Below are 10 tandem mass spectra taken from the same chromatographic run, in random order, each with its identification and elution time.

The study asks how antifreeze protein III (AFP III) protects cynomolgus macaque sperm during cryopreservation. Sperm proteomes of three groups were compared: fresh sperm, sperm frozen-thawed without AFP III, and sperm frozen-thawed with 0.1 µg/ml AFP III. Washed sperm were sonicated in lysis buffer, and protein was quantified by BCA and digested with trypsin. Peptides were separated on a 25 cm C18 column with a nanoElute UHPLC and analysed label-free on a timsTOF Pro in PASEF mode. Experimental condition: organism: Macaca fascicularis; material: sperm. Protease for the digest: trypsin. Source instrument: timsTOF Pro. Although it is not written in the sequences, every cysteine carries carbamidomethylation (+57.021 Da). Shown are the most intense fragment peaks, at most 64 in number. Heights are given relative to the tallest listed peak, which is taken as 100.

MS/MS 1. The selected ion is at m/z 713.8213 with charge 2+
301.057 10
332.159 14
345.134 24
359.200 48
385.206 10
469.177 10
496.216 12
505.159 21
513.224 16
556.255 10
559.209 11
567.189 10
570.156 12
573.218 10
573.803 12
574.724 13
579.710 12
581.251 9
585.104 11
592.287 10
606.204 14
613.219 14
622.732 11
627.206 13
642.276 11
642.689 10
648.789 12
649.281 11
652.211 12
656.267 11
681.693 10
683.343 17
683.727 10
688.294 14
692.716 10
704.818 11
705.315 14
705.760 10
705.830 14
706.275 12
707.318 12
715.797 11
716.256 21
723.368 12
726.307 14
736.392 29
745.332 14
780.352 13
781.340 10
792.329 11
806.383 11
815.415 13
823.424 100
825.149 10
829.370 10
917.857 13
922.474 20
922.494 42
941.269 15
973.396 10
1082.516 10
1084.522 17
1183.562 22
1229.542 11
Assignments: 359.200 is y(3) | 736.392 is y(6) | 823.424 is y(7) | 922.494 is y(8) | 1082.516 is y(9) | 1183.562 is y(10) | 592.287 is y(10)++ | 345.134 is b(3) | 505.159 is b(4) | 806.383 is y(7)-NH3 | 704.818 is prec-H2O++ | 705.315 is prec-NH3++
Plausible peptides:
  DQTCVSTYLPSR (good)
RT: 29.0 min

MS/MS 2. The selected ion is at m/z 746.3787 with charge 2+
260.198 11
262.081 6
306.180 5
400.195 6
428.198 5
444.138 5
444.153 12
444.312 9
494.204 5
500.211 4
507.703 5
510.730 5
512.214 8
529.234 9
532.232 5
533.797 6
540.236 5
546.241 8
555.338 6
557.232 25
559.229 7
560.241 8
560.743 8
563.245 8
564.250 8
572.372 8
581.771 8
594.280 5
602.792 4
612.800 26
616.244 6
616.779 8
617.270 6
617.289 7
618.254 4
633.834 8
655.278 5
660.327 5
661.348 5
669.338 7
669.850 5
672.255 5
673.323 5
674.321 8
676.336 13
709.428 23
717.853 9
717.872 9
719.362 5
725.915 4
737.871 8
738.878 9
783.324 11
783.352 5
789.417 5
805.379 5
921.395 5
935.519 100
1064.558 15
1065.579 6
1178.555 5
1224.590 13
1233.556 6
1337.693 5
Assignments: 260.198 is y(2) | 444.312 is y(4) | 572.372 is y(5) | 709.428 is y(6) | 935.519 is y(8) | 1064.558 is y(9) | 1224.590 is y(10) | 612.800 is y(10)++ | 669.338 is y(11)++ | 717.872 is y(12)++ | 557.232 is b(5) | 783.324 is b(7) | 560.241 is b(10)++ | 616.779 is b(11)++ | 673.323 is b(12)++ | 555.338 is y(5)-NH3 | 660.327 is y(11)-H2O++ | 529.234 is a(5) | 737.871 is prec-NH3++ | 500.211 is internal-PLCE | 676.336 is internal-PEHQAL | 560.743 is b(10)++ M+1
Plausible peptides:
  GPLCEPEHQALLK (firm)
RT: 19.5 min

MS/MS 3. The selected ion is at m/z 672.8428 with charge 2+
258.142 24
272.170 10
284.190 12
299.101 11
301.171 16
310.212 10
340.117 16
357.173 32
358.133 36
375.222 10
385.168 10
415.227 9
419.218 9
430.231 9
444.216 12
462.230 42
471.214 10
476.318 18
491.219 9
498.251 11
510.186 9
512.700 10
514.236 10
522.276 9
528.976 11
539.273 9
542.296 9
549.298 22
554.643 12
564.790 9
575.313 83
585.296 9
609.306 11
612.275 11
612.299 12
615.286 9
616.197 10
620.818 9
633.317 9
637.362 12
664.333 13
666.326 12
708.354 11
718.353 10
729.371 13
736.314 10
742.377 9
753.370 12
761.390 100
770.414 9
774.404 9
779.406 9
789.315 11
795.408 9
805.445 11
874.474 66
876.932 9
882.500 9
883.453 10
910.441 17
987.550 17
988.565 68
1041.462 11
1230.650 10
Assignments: 462.230 is y(3) | 575.313 is y(4) | 761.390 is y(5) | 874.474 is y(6) | 987.550 is y(7) | 1230.650 is y(9) | 358.133 is b(3) | 471.214 is b(4) | 883.453 is b(7) | 258.142 is y(2)-H2O | 444.216 is y(3)-H2O | 549.298 is y(8)-H2O++ | 340.117 is b(3)-H2O | 664.333 is prec-NH3++ | 357.173 is internal-DQL | 615.286 is internal-WLWE
Plausible peptides:
  NDQLLWLWEK (firm)
RT: 65.6 min

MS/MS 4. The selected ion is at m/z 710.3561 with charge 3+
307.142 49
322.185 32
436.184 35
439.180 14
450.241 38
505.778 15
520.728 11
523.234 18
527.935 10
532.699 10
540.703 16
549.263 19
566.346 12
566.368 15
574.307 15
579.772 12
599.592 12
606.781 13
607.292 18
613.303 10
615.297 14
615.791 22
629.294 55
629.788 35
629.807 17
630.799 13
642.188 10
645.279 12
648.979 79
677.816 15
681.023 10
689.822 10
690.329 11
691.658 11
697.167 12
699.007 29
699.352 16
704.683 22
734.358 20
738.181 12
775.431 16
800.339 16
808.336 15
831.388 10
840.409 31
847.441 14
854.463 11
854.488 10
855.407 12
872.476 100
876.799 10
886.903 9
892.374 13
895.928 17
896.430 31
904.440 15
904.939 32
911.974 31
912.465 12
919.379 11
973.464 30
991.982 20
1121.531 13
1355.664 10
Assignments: 307.142 is y(2) | 436.184 is y(3) | 549.263 is y(4) | 775.431 is y(6) | 872.476 is y(7) | 840.409 is y(13)++ | 904.440 is y(14)++ | 648.979 is y(15)+++ | 322.185 is b(3) | 450.241 is b(4) | 613.303 is b(5) | 855.407 is b(7) | 629.294 is b(10)++ | 677.816 is b(11)++ | 734.358 is b(12)++ | 847.441 is b(14)++ | 911.974 is b(15)++ | 991.982 is b(16)++ | 854.488 is y(7)-H2O | 895.928 is y(14)-NH3++ | 704.683 is prec-NH3+++ | 566.346 is internal-PLLLE | 896.430 is y(14)-NH3++ M+1 | 904.939 is y(14)++ M+1
Plausible peptides:
  ALHQYNQQHHPLLLECK (firm)
RT: 9.8 min

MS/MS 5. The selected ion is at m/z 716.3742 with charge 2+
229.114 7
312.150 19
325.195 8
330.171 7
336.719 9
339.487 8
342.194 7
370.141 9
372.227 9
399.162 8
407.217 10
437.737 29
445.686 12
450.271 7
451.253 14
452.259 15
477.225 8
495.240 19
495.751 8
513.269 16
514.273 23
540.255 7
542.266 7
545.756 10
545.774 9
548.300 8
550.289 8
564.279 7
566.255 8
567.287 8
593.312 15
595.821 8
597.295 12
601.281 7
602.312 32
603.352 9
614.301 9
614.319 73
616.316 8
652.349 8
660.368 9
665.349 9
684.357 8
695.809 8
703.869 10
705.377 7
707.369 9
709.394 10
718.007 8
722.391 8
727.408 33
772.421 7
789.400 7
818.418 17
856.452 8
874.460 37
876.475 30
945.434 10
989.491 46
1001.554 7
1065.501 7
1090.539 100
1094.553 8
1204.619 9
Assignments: 513.269 is y(4) | 614.319 is y(5) | 727.408 is y(6) | 874.460 is y(7) | 437.737 is y(7)++ | 989.491 is y(8) | 1090.539 is y(9) | 545.774 is y(9)++ | 602.312 is y(10)++ | 229.114 is b(2) | 342.194 is b(3) | 818.418 is b(7) | 597.295 is y(5)-NH3 | 709.394 is y(6)-H2O | 856.452 is y(7)-H2O | 593.312 is y(10)-H2O++ | 540.255 is b(5)-H2O | 707.369 is prec-H2O++ | 477.225 is internal-ITDF
Plausible peptides:
  EVITDFLTQTHK (firm)
RT: 40.4 min

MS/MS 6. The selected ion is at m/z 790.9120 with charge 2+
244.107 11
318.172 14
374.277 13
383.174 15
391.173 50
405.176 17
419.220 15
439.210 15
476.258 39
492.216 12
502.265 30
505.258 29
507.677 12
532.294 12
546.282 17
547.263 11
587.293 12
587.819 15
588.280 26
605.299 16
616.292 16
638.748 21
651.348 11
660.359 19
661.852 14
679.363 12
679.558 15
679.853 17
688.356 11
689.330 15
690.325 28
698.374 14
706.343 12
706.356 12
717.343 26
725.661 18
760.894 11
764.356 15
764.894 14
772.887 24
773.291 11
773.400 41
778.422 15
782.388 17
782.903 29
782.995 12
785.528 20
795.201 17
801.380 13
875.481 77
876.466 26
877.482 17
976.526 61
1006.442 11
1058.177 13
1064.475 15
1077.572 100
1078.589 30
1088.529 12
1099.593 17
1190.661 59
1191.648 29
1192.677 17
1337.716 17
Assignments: 778.422 is y(6) | 875.481 is y(7) | 976.526 is y(8) | 1077.572 is y(9) | 1190.661 is y(10) | 1337.716 is y(11) | 244.107 is b(2) | 391.173 is b(3) | 605.299 is b(5) | 706.356 is b(6) | 660.359 is y(11)-H2O++ | 587.293 is b(5)-H2O | 782.388 is prec-NH3++ | 616.292 is internal-PFEEL
Plausible peptides:
  WGFLTTPFEELIK (firm)
RT: 82.8 min

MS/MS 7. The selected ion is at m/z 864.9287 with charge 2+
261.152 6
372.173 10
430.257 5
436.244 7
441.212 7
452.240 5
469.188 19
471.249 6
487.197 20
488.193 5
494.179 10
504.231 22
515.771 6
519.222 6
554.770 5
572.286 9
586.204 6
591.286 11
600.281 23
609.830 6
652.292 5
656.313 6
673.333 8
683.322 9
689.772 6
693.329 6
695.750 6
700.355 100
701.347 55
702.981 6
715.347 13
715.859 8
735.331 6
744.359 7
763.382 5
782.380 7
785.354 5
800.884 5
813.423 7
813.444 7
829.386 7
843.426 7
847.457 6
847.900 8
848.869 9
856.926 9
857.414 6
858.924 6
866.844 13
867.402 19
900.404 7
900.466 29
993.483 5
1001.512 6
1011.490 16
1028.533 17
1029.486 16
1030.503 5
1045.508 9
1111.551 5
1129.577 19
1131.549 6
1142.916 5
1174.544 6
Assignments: 261.152 is y(2) | 504.231 is y(5) | 700.355 is y(7) | 813.444 is y(8) | 900.466 is y(9) | 1028.533 is y(10) | 1129.577 is y(11) | 372.173 is b(3) | 487.197 is b(4) | 600.281 is b(5) | 829.386 is b(7) | 1029.486 is b(9) | 1111.551 is y(11)-H2O | 469.188 is b(4)-H2O | 683.322 is b(6)-H2O | 1011.490 is b(9)-H2O | 572.286 is a(5) | 1001.512 is a(9)
Plausible peptides:
  ELEDLTQSLPVGADNK (firm)
RT: 45.6 min

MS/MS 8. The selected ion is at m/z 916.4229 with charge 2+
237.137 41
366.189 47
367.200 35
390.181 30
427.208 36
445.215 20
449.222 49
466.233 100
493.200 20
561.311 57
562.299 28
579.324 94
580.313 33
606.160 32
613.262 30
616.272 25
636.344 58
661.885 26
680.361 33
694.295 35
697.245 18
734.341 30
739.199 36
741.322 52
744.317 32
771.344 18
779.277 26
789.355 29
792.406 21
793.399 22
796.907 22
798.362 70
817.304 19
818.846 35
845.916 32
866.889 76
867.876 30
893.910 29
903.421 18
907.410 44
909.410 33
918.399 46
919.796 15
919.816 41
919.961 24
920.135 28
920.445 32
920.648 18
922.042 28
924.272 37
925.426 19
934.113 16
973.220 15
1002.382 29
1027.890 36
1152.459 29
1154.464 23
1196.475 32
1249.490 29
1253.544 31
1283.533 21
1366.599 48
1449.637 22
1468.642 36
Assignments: 793.399 is y(7) | 1253.544 is y(11) | 1366.599 is y(12) | 734.341 is y(13)++ | 798.362 is y(14)++ | 866.889 is y(15)++ | 237.137 is b(2) | 466.233 is b(4) | 579.324 is b(5) | 680.361 is b(6) | 1283.533 is b(11) | 1449.637 is y(13)-H2O | 789.355 is y(14)-H2O++ | 449.222 is b(4)-NH3 | 561.311 is b(5)-H2O | 562.299 is b(5)-NH3 | 907.410 is prec-H2O++
Plausible peptides:
  VHQTITEDDDETTLSK (firm)
RT: 10.9 min

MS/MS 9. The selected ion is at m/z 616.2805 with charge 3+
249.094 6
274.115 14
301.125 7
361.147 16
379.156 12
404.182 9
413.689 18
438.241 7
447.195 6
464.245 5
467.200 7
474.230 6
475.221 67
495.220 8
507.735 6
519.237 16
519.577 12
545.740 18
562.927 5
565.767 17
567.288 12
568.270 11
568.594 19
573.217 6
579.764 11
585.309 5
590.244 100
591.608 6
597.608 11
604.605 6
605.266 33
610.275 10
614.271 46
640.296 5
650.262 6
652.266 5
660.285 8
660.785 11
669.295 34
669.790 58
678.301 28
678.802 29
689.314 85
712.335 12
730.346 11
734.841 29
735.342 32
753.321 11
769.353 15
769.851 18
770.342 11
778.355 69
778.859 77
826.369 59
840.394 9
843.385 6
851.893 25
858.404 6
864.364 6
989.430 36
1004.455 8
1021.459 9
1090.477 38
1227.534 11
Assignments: 404.182 is y(3) | 475.221 is y(4) | 590.244 is y(5) | 689.314 is y(6) | 826.369 is y(7) | 413.689 is y(7)++ | 989.430 is y(8) | 495.220 is y(8)++ | 1090.477 is y(9) | 545.740 is y(9)++ | 1227.534 is y(10) | 614.271 is y(10)++ | 678.301 is y(11)++ | 734.841 is y(12)++ | 778.355 is y(13)++ | 519.237 is y(13)+++ | 851.893 is y(14)++ | 379.156 is b(4) | 858.404 is b(8) | 1021.459 is b(9) | 579.764 is b(10)++ | 573.217 is y(5)-NH3 | 605.266 is y(10)-H2O++ | 669.295 is y(11)-H2O++ | 669.790 is y(11)-NH3++ | 769.353 is y(13)-H2O++ | 769.851 is y(13)-NH3++ | 843.385 is y(14)-NH3++ | 274.115 is b(3)-H2O | 361.147 is b(4)-H2O | 474.230 is b(5)-H2O | 840.394 is b(8)-H2O | 770.342 is b(14)-H2O++ | 610.275 is prec-H2O+++ | 301.125 is internal-YH | 678.802 is y(11)++ M+1 | 735.342 is y(12)++ M+1 | 778.859 is y(13)++ M+1
Plausible peptides:
  GSFSIQHTYHVDANDR (firm)
RT: 15.6 min

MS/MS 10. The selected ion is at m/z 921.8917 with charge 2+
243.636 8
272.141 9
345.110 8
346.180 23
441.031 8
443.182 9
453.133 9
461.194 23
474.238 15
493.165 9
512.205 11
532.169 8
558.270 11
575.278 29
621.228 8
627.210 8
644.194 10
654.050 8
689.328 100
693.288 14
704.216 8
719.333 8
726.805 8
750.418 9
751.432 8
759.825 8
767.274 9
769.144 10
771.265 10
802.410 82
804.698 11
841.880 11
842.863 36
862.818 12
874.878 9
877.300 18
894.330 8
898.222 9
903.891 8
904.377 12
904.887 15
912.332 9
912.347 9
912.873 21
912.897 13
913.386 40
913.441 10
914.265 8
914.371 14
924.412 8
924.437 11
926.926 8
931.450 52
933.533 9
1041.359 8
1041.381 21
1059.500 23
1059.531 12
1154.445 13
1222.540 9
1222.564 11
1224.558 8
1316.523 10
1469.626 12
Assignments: 346.180 is y(3) | 474.238 is y(4) | 575.278 is y(5) | 689.328 is y(6) | 802.410 is y(7) | 931.450 is y(8) | 1059.500 is y(9) | 1222.564 is y(10) | 1469.626 is y(12) | 842.863 is y(14)++ | 461.194 is b(5) | 621.228 is b(6) | 912.347 is b(8) | 1041.381 is b(9) | 913.441 is y(8)-H2O | 726.805 is y(12)-NH3++ | 443.182 is b(5)-H2O | 894.330 is b(8)-H2O | 912.897 is prec-H2O++ | 913.386 is prec-NH3++
Plausible peptides:
  SASQSCYQEINTQGNR (firm)
RT: 9.1 min